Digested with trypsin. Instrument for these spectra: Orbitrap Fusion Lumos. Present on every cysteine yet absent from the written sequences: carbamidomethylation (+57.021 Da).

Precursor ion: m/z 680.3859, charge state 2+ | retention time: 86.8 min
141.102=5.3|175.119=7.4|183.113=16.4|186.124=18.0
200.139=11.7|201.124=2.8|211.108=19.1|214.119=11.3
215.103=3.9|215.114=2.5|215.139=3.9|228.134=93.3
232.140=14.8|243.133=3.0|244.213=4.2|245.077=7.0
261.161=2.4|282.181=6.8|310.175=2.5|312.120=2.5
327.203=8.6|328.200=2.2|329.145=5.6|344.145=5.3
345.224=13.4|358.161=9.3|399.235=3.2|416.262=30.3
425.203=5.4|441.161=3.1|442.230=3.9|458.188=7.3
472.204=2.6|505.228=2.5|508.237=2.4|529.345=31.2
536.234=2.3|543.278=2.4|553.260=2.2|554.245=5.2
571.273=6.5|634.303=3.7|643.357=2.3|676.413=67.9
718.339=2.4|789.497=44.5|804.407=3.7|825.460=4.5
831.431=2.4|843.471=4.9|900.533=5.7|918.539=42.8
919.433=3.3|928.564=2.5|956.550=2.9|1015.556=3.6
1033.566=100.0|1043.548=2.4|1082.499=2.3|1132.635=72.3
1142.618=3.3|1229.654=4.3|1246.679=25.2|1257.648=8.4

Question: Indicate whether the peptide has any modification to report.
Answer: None.

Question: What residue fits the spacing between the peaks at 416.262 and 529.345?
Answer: The residue matching the gap of 113.083 is leucine or isoleucine (L/I), residue mass 113.084.

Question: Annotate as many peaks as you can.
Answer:
175.119,y1+ +R
232.140,y2+ +G
345.224,y3+ +L
416.262,y4+ +A
529.345,y5+ +I
676.413,y6+ +F
789.497,y7+ +L
918.539,y8+ +E
1033.566,y9+ +D
1132.635,y10+ +V
1246.679,y11+ +N
228.134,b2+ +IN
327.203,b3+ +V
442.230,b4+ +D
571.273,b5+ +E
831.431,b7+ +LF
215.114,y2-NH3+
328.200,y3-NH3+
399.235,y4-NH3+
900.533,y8-H2O+
1229.654,y11-NH3+
211.108,b2-NH3+
310.175,b3-NH3+
425.203,b4-NH3+
553.260,b5-H2O+
554.245,b5-NH3+
200.139,a2+
543.278,a5+
186.124,internal-NV-CO
214.119,internal-NV
215.103,internal-VD
215.139,internal-EL-CO
243.133,internal-EL
245.077,internal-DE
261.161,internal-LF
329.145,internal-NVD
344.145,internal-VDE
358.161,internal-DEL
458.188,internal-NVDE
505.228,internal-DELF

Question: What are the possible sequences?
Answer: INVDELFIALGR
Reliability: high, 99%